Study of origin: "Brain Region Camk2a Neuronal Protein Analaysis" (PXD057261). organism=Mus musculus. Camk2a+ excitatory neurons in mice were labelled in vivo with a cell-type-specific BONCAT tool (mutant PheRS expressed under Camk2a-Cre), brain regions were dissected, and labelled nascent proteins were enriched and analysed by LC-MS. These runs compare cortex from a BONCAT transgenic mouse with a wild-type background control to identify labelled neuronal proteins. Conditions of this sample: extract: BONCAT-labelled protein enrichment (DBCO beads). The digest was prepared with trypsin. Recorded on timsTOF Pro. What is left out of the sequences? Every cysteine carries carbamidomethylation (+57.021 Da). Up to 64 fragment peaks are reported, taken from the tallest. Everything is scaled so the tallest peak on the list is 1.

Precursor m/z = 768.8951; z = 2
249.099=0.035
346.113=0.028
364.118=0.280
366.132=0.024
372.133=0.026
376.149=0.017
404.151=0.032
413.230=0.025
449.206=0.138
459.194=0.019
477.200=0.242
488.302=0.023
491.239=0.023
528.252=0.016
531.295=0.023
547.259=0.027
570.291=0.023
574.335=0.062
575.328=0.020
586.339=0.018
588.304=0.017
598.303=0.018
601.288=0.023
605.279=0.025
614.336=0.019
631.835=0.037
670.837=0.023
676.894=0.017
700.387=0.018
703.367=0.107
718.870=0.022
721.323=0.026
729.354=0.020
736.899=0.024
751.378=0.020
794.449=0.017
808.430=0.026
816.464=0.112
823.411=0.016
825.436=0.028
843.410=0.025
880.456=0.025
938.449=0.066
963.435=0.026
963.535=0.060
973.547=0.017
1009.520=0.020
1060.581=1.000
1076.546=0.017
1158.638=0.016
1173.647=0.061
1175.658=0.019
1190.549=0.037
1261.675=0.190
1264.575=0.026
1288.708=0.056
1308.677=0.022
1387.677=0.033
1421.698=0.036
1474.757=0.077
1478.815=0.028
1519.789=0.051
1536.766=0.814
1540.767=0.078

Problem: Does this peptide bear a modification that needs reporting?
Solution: Yes, namely oxidation on M2.

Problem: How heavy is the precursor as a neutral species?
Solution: 1535.776 Da [(m/z − 1.00728) × 2].

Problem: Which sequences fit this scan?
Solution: TM(+15.99)DLPFLETNALR
Match probability: 99%

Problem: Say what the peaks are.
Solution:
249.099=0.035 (unknown)
346.113=0.028 (b3-H2O+)
364.118=0.280 (b3+)
366.132=0.024 (unknown)
372.133=0.026 (unknown)
376.149=0.017 (unknown)
404.151=0.032 (unknown)
413.230=0.025 (unknown)
449.206=0.138 (a4+)
459.194=0.019 (b4-H2O+)
477.200=0.242 (b4+)
488.302=0.023 (unknown)
491.239=0.023 (unknown)
528.252=0.016 (unknown)
531.295=0.023 (unknown)
547.259=0.027 (unknown)
570.291=0.023 (unknown)
574.335=0.062 (y5+)
575.328=0.020 (unknown)
586.339=0.018 (unknown)
588.304=0.017 (int(PFLET))
598.303=0.018 (unknown)
601.288=0.023 (unknown)
605.279=0.025 (unknown)
614.336=0.019 (unknown)
631.835=0.037 (unknown)
670.837=0.023 (unknown)
676.894=0.017 (unknown)
700.387=0.018 (unknown)
703.367=0.107 (y6+)
718.870=0.022 (unknown)
721.323=0.026 (b6+)
729.354=0.020 (unknown)
736.899=0.024 (unknown)
751.378=0.020 (unknown)
794.449=0.017 (unknown)
808.430=0.026 (unknown)
816.464=0.112 (y7+)
823.411=0.016 (unknown)
825.436=0.028 (unknown)
843.410=0.025 (unknown)
880.456=0.025 (unknown)
938.449=0.066 (unknown)
963.435=0.026 (b8+)
963.535=0.060 (y8+)
973.547=0.017 (unknown)
1009.520=0.020 (unknown)
1060.581=1.000 (y9+)
1076.546=0.017 (unknown)
1158.638=0.016 (unknown)
1173.647=0.061 (y10+)
1175.658=0.019 (unknown)
1190.549=0.037 (unknown)
1261.675=0.190 (unknown)
1264.575=0.026 (unknown)
1288.708=0.056 (y11+)
1308.677=0.022 (unknown)
1387.677=0.033 (unknown)
1421.698=0.036 (unknown)
1474.757=0.077 (unknown)
1478.815=0.028 (unknown)
1519.789=0.051 (unknown)
1536.766=0.814 (precursor+)
1540.767=0.078 (unknown)
Probably mixed in: NCPLIDNICAFAK/2 at m/z 768.37, with b3+ 372.133, b5+ 598.303, y7+ 823.411, y12+ 1421.698